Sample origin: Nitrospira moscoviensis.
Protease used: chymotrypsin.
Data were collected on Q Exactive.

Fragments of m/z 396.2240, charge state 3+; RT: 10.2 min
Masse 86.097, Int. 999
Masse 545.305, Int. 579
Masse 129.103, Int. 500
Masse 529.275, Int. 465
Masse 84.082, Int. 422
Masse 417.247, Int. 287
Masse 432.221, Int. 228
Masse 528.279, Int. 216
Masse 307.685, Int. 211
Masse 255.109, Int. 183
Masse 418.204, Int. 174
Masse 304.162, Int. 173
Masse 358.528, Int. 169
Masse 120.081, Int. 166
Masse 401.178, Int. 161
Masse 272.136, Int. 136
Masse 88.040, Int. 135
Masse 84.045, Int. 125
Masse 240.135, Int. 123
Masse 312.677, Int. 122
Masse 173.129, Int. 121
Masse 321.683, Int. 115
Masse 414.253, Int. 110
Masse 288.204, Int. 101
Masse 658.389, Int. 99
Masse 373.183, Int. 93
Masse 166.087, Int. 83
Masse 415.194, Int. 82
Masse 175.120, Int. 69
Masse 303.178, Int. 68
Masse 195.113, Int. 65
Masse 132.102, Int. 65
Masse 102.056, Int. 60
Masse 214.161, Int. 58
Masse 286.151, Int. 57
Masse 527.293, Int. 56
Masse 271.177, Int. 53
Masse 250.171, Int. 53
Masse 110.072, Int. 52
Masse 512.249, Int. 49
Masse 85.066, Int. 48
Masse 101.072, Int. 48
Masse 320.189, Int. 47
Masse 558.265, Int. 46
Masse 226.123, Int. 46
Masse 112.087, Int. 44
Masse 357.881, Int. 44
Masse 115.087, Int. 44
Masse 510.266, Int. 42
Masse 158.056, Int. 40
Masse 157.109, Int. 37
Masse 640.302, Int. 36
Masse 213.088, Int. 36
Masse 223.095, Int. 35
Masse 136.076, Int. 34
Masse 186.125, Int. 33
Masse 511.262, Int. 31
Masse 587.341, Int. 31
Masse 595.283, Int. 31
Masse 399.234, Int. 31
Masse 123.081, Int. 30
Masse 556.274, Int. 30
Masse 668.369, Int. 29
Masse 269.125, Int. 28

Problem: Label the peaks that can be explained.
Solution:
84.045: Imm-E-H2O
84.082: Imm-K-NH3
86.097: Imm-L/I
88.040: a1
101.072: Imm-Q
102.056: Imm-E
112.087: Imm-R-NH3
132.102: y1
255.109: b2-NH3
271.177: y2-NH3
272.136: b2
286.151: int. RE
288.204: y2
312.677: b5-H2O 2+
321.683: b5 2+
357.881: y8 3+
373.183: a3
399.234: y3-H2O
401.178: b3
417.247: y3
511.262: b4-H2O
512.249: b4-NH3
527.293: y4-H2O
528.279: b8 2+
529.275: b4
545.305: y4
658.389: y5

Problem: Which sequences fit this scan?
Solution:
  DREKLQERL (confidence 0.99)